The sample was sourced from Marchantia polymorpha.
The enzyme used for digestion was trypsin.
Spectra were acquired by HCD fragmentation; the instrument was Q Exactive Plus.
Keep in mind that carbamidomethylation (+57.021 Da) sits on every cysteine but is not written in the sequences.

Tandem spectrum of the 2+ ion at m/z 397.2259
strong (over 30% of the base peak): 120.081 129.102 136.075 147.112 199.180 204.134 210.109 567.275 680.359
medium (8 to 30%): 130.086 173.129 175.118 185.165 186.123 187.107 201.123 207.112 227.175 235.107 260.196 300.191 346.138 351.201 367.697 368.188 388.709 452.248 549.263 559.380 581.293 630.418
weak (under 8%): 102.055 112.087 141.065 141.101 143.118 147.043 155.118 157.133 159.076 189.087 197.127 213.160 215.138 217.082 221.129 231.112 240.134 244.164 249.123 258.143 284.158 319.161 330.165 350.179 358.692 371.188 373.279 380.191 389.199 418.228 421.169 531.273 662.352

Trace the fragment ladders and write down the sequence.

From precursor m/z 397.2259 and charge 2+, the neutral mass comes to 792.437 Da.

y series read C-terminus first; origin at water plus a proton (19.018):
y1 147.112: +128.094 = K
y2 204.134: +57.022 = G
y3 351.201: +147.067 = F
y4 452.248: +101.047 = T
y5 567.275: +115.027 = D
y6 680.359: +113.084 = L/I
Last y ion to MH+: 113.09 = L/I

We match the spectrum to LIDTFGK, calculated mass 792.438 Da. The masses do not tell L from I, so that choice is not read from the ladders.

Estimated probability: 99%
Ions assigned: 147.112 -> y(1), 204.134 -> y(2), 351.201 -> y(3), 452.248 -> y(4), 567.275 -> y(5), 680.359 -> y(6), 227.175 -> b(2), 129.102 -> y(1)-H2O, 130.086 -> y(1)-NH3, 186.123 -> y(2)-H2O, 187.107 -> y(2)-NH3, 549.263 -> y(5)-H2O, 662.352 -> y(6)-H2O, 199.180 -> a(2), 388.709 -> p-NH3++, 189.087 -> DT-CO internal, 217.082 -> DT internal, 221.129 -> TF-CO internal, 231.112 -> TF-H2O internal, 249.123 -> TF internal, 330.165 -> IDT internal, 421.169 -> DTFG internal, 120.081 -> imm(F)